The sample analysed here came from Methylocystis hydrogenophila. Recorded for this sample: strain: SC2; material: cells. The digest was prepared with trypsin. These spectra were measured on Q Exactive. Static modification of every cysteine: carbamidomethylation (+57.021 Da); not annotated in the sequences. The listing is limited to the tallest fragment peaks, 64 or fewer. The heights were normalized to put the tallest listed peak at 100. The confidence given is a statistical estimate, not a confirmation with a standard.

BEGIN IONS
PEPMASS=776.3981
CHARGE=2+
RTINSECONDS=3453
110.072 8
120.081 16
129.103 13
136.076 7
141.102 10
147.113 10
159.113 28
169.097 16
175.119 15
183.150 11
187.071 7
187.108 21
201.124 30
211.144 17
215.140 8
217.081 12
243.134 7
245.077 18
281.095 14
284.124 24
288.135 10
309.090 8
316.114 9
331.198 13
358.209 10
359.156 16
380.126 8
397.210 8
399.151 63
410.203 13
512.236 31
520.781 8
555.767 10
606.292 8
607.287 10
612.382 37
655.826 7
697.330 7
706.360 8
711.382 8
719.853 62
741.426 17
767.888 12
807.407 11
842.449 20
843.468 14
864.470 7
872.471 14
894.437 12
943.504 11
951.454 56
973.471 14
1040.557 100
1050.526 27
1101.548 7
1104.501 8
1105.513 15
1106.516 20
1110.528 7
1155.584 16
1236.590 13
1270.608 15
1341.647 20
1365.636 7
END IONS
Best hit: IPADDPAMEPAVVAR
Confidence: high
Could also be: none close
Mods: none
Formula: C67H110N18O22S
Theoretical neutral mass: 1550.7763 Da
Error: +3.5 ppm
Matched intensity: 44%
Backbone bonds with an ion: 10 of 14
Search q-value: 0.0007
Stretches of unproven order: P10-A14
Assigned peaks:
ion	m/z
y1	175.12
a2	183.15
b2	211.14
internal PAD	284.12
b4	397.21
internal PADD	399.15
b5	512.24
y10(2+)	520.78
y6	612.38
y14(2+)	719.85
y7	741.43
prec-NH3(2+)	767.89
y8	872.47
y9	943.50
y10	1040.56
y11	1155.58
y12	1270.61
y13	1341.65
Another precursor seems to contribute: SVEGEVGSTVMETAR, charge 2, m/z 776.37; its peaks: b2 187.11, y5 607.29, y6 706.36, y7 807.41, y8 894.44, y9 951.45, y10 1050.53, y12 1236.59, y13 1365.64